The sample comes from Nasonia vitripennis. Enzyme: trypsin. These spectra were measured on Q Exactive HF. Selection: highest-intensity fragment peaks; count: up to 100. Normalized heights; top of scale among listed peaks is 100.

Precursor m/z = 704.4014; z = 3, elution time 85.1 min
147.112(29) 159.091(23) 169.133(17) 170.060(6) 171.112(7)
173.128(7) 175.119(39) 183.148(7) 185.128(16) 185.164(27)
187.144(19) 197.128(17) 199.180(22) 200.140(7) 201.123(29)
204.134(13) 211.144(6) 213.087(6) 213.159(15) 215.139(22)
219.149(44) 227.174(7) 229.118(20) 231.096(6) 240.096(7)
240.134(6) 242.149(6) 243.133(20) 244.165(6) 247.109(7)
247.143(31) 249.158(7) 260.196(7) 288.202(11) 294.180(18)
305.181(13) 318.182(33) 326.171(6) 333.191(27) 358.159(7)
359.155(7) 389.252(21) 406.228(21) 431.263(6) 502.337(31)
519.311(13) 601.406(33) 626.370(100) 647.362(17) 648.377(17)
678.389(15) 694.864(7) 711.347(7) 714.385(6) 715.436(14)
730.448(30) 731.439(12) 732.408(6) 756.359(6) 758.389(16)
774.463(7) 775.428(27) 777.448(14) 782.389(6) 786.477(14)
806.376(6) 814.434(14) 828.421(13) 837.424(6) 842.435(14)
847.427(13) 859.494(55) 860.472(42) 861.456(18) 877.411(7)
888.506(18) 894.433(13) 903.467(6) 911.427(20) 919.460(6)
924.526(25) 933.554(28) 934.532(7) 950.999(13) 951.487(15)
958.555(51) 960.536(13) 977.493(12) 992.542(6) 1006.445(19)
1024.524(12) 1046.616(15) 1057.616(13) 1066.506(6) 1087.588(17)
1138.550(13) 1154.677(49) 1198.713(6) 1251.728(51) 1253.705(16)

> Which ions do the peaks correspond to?
y1	175.119
a2	219.149
b2	247.143
y2	288.202
internal PPV	294.180
b3	318.182
internal VEE	358.159
internal TEQ	359.155
y3	389.252
b4	431.263
y4	502.337
y5	601.406
y11^2	626.370
b7-18	714.385
y6	730.448
b8-18	842.435
y7	859.494
y16-18^2	888.506
y17-17^2	924.526
y8	958.555
y9	1057.616
y10	1154.677
y11	1251.728

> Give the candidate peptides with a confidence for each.
FVALATEQPPVVEEVLTIR (confidence 0.90)
Another precursor seems to contribute: VTTM[+15.9949]DAELEFAIQQITTGK, charge 3, m/z 704.69; its peaks: y1 147.112, b2 201.123, y2 204.134, y3 305.181, y4 406.228, y5 519.311, y7 775.428, b9 1006.445